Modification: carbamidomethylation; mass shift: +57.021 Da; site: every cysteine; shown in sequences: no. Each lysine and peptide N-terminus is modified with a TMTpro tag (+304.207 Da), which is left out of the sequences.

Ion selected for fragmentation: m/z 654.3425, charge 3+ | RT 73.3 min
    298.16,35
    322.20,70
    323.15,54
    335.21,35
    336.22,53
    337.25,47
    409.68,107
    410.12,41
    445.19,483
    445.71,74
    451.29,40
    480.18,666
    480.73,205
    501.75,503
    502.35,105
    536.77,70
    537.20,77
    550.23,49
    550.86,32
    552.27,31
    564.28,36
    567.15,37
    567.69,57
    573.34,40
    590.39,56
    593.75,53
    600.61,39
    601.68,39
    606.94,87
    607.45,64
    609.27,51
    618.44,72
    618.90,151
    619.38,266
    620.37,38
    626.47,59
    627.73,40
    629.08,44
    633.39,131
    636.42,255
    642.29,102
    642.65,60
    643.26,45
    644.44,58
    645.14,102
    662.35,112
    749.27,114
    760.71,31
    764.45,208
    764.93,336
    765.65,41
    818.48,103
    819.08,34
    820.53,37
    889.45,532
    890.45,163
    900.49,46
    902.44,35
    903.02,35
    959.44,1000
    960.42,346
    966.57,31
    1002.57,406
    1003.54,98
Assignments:
749.27	y6
959.44	y8 +PI
480.18	y8(2+)
536.77	y9(2+) +L
764.45	y14(2+)
818.48	b5
409.68	b5(2+)
889.45	b6 +A
1002.57	b7 +L
501.75	b7(2+)
606.94	b9(2+) +PI
645.14	y5-NH3
662.35	b3 or y5
890.45	b6 M+1
960.42	y8 M+1
1003.54	b7 M+1
Suggested sequence: ELDVGALPISDENER
Conf.: very high, 99%
Alternatives: none in contention
PTMs: only the fixed ones; Theoretical neutral mass: 1960.0074 Da; Precursor mass error: -0.9 ppm; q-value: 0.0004; Organism: Streptomyces formicae

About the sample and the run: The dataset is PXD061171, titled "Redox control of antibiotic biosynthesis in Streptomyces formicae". Sample from Streptomyces formicae. The sample: material: whole-cell biomass; medium: SFM agar; time: 5 days growth. Proteolysis was carried out with trypsin. The peptide ions were fragmented by CID; the mass spectrometer was Orbitrap Eclipse. Fragments were measured at unit resolution, so match them within 0.5 m/z.